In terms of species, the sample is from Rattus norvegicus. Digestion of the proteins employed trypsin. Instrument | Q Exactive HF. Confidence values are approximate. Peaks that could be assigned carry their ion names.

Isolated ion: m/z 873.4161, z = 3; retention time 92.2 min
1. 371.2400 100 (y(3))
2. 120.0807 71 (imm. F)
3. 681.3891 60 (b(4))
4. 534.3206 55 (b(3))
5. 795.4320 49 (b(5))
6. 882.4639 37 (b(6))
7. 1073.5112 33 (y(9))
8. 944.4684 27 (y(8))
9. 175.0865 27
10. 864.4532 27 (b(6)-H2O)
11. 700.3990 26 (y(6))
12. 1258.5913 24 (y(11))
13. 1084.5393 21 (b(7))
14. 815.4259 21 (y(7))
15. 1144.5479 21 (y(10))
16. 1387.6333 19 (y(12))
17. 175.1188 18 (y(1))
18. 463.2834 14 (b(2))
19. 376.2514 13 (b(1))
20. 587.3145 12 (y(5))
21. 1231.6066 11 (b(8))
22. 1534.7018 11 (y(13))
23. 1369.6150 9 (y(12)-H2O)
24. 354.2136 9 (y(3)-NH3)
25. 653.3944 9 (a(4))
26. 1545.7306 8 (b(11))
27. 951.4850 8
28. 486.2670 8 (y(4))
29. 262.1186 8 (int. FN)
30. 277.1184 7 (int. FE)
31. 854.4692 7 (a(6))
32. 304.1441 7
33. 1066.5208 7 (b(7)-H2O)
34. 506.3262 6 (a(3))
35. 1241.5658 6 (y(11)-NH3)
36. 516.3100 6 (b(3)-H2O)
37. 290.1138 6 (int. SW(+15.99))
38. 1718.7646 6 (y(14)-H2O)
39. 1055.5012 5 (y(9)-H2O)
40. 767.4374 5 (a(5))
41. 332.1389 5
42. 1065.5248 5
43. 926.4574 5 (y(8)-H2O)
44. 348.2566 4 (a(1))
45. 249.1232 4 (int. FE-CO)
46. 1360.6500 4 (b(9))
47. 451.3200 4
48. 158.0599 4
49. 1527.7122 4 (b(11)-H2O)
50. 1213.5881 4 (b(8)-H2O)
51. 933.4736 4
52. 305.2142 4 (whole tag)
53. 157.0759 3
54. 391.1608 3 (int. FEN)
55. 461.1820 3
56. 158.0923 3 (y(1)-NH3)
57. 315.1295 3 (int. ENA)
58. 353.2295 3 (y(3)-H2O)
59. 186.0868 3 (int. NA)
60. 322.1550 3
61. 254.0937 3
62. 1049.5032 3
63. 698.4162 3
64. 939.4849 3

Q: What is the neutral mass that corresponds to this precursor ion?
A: It comes to 2617.226 Da, via (m/z − 1.00728) × 3.

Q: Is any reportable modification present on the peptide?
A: Yes, namely a TMTpro tag on the N-terminus and oxidation on W7.

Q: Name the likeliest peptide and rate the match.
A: (+304.21)-ASAFNSW(+15.99)FENAEEDLTDPVR - 90%